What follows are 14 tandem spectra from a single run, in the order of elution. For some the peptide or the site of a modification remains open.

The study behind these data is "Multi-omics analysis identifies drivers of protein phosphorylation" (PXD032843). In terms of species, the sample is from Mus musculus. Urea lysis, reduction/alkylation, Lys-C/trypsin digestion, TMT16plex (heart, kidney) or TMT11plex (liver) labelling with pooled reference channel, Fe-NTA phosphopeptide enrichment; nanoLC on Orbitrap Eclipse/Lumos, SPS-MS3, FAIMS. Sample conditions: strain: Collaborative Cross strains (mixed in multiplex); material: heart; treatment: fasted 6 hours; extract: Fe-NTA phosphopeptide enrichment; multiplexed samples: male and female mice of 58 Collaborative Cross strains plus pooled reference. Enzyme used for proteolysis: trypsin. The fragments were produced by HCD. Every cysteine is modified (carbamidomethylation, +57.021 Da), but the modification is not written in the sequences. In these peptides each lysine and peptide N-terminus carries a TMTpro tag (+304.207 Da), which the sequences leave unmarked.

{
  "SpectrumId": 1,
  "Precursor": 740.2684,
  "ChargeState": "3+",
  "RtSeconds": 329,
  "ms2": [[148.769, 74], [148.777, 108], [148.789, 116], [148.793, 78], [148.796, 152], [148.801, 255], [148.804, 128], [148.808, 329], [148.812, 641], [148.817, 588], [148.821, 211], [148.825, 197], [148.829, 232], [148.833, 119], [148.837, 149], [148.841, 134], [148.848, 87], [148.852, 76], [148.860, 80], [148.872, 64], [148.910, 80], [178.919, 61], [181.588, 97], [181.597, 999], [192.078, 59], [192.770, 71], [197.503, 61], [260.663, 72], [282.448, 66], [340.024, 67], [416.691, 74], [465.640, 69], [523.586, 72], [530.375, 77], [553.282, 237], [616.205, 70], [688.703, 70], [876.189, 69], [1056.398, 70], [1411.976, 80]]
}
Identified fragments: no ion series assigned
Potential peptides: not identified
Measured neutral mass: 2217.783 Da

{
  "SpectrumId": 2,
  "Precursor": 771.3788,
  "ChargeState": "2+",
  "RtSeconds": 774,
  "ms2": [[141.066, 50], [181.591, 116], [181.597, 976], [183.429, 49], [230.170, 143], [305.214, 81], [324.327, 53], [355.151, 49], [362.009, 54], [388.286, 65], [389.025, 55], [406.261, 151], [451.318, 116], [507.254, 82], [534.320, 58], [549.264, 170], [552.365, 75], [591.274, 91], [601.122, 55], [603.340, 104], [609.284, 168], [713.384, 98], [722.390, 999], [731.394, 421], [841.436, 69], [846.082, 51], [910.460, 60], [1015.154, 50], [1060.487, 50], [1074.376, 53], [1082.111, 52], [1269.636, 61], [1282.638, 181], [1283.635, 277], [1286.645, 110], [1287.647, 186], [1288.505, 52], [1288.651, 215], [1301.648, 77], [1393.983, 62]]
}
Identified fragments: [(451.318, "y1+"), (552.365, "y2+"), (841.436, "y4+"), (406.261, "b1+"), (534.320, "b2+"), (910.460, "y5-H3PO4+"), (603.340, "b3-H3PO4+"), (722.390, "parent-H3PO4++"), (305.214, "whole tag")]
Potential peptides:
#1 TQS[+79.9663]CETK: 80%
Measured neutral mass: 1540.743 Da

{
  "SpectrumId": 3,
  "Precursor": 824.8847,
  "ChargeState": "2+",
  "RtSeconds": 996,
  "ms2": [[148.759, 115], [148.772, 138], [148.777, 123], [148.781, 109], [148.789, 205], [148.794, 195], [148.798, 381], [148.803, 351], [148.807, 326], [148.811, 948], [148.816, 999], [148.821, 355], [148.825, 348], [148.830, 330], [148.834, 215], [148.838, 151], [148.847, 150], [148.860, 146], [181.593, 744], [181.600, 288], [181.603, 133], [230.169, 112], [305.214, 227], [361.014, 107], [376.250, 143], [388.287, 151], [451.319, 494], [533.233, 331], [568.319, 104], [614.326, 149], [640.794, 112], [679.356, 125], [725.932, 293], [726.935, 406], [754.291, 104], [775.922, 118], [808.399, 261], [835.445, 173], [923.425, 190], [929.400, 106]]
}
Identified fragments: no ion series assigned
Potential peptides: not identified
Measured neutral mass: 1647.755 Da

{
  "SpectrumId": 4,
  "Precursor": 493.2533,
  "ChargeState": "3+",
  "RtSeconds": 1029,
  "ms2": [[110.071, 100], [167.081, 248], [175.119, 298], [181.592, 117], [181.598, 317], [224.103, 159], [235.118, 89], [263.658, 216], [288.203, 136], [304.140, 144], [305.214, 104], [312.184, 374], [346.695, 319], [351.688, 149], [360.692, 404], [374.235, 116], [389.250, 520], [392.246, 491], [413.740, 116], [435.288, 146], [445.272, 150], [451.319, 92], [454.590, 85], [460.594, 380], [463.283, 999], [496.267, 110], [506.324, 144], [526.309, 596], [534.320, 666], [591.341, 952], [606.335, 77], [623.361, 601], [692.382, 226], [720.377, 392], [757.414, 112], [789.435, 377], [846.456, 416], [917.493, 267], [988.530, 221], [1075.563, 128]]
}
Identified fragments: no ion series assigned
Potential peptides: unassigned
Measured neutral mass: 1476.738 Da

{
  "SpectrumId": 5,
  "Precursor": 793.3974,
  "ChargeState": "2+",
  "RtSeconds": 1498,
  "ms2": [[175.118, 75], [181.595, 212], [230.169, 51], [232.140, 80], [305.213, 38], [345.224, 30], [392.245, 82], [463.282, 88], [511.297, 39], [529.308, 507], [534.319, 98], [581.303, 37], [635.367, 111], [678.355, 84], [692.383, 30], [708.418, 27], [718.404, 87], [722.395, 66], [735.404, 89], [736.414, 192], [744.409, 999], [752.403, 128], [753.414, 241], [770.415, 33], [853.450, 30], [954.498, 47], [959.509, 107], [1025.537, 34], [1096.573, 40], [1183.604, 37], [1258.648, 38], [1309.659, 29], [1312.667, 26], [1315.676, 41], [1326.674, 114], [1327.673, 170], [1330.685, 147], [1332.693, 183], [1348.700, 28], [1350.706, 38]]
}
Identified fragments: no ion series assigned
Potential peptides: not identified
Measured neutral mass: 1584.780 Da

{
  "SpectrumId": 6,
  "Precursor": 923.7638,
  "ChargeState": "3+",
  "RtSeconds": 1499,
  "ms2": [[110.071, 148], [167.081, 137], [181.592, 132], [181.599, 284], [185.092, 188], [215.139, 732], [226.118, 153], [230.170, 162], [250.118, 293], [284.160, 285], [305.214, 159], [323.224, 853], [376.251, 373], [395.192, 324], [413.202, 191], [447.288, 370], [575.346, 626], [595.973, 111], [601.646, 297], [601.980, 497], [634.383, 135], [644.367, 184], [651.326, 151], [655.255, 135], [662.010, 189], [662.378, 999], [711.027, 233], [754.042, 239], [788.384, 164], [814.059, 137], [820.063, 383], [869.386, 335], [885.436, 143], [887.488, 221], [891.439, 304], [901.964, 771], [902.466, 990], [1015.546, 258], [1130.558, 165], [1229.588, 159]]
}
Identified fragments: no ion series assigned
Potential peptides: unidentified
Measured neutral mass: 2768.270 Da

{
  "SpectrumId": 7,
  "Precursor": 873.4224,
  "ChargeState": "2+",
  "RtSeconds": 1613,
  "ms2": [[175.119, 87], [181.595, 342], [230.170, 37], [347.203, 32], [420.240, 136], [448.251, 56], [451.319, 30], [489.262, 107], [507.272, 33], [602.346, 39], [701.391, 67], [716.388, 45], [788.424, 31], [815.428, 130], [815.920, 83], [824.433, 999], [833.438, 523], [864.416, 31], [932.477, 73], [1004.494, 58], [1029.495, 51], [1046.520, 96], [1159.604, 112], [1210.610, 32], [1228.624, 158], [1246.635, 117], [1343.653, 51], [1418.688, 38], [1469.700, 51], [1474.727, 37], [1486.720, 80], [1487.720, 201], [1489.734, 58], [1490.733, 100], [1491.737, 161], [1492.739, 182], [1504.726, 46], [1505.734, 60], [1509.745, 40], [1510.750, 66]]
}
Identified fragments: no ion series assigned
Potential peptides: none found
Measured neutral mass: 1744.830 Da

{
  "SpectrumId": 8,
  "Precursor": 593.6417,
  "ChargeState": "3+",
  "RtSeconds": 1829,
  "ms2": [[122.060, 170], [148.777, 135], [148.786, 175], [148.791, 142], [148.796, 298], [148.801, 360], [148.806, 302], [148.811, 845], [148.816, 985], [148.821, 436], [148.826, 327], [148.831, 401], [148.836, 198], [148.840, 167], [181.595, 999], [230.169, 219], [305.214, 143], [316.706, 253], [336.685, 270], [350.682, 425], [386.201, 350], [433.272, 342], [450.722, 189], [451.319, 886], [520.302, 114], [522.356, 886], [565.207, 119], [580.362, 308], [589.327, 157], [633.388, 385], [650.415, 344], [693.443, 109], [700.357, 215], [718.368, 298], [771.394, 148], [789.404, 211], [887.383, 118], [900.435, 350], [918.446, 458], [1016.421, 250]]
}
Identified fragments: [(451.319, "y1+"), (522.356, "y2+"), (650.415, "y3+"), (433.272, "b1+"), (520.302, "b2+"), (887.383, "b5+"), (1016.421, "b6+"), (633.388, "y3-NH3+"), (589.327, "b3-H3PO4+"), (718.368, "b4-H3PO4+"), (789.404, "b5-H3PO4+"), (918.446, "b6-H3PO4+"), (305.214, "whole tag")]
Potential peptides:
#1 QSS[+79.9663]EAEIQAK: 95%
Error: -4.3 ppm
Species: Mus musculus
Measured neutral mass: 1777.903 Da

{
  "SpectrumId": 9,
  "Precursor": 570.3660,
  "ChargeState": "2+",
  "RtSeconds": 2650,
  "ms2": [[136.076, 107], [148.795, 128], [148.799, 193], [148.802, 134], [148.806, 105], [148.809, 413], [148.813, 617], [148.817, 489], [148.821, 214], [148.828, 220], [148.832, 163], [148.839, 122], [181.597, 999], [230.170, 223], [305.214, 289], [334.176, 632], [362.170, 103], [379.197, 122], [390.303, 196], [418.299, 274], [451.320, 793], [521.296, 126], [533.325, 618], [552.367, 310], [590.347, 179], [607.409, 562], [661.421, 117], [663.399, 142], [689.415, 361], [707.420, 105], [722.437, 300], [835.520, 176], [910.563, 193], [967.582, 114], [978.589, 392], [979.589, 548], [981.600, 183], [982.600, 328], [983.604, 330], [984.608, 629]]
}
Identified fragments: no ion series assigned
Potential peptides: no confident match
Measured neutral mass: 1138.717 Da

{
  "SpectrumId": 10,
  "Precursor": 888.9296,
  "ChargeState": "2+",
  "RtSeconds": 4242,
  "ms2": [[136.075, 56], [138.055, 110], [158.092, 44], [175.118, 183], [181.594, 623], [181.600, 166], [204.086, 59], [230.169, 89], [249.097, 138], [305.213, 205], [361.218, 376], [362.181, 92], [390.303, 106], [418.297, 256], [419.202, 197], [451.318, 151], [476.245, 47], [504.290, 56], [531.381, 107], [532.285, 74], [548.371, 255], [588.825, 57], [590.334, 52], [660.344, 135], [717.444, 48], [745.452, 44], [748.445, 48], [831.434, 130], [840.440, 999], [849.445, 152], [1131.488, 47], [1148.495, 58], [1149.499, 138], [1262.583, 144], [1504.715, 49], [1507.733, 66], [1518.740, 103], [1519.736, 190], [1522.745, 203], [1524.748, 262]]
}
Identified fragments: [(175.118, "y1+"), (361.218, "y3+"), (476.245, "y4+"), (418.297, "b1+"), (531.381, "b2+"), (717.444, "b4+"), (158.092, "y1-NH3+"), (1148.495, "y11-H3PO4+"), (390.303, "a1+"), (305.213, "whole tag")]
Potential peptides:
#1 LLGECS[+79.9663]GSIDSVR: 60%
#2 LLGECSGS[+79.9663]IDSVR: 30%
Localization is not certain.
Species: Mus musculus
Measured neutral mass: 1775.845 Da

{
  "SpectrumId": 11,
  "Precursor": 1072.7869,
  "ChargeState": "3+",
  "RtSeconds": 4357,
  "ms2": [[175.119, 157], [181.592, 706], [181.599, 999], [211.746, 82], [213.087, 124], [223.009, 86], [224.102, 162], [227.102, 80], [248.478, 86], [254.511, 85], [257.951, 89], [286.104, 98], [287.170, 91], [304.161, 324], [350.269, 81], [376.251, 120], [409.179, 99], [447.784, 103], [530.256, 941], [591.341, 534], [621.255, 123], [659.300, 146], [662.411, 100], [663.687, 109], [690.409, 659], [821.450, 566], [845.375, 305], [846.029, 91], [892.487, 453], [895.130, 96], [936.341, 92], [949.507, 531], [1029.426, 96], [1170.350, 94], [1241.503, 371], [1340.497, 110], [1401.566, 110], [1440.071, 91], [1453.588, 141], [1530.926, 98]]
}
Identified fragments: no ion series assigned
Potential peptides: no peptide assigned
Measured neutral mass: 3215.339 Da

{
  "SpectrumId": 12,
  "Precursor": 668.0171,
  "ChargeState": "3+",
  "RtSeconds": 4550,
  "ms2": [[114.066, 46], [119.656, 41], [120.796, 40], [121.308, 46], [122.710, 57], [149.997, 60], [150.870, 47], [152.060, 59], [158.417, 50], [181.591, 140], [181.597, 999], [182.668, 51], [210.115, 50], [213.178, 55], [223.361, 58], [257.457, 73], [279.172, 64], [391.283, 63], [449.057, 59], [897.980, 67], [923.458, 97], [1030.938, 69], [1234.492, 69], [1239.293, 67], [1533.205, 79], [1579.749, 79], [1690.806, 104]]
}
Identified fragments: no ion series assigned
Potential peptides: unknown
Measured neutral mass: 2001.029 Da

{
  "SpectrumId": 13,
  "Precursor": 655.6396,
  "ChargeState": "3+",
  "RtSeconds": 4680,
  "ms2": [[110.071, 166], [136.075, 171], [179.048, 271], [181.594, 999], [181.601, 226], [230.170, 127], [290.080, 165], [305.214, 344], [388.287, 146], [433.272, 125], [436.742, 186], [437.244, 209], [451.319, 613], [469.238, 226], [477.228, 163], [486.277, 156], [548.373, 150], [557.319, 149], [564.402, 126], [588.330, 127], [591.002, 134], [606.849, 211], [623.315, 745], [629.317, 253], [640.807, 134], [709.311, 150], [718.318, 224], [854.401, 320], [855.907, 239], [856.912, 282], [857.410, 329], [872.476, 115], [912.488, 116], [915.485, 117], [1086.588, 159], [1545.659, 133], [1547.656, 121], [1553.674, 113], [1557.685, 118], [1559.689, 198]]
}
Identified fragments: no ion series assigned
Potential peptides: unknown
Measured neutral mass: 1963.897 Da

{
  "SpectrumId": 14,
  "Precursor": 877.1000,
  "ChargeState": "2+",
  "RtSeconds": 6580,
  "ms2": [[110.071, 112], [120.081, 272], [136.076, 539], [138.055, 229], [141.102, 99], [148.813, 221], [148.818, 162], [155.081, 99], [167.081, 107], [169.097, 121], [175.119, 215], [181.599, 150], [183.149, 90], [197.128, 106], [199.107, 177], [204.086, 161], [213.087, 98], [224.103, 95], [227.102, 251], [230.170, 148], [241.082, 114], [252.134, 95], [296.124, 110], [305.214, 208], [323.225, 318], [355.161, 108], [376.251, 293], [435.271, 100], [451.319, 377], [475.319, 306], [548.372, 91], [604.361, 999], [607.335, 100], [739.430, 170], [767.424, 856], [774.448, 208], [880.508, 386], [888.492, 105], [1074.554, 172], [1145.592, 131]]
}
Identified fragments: no ion series assigned
Potential peptides: not identified
Measured neutral mass: 1752.185 Da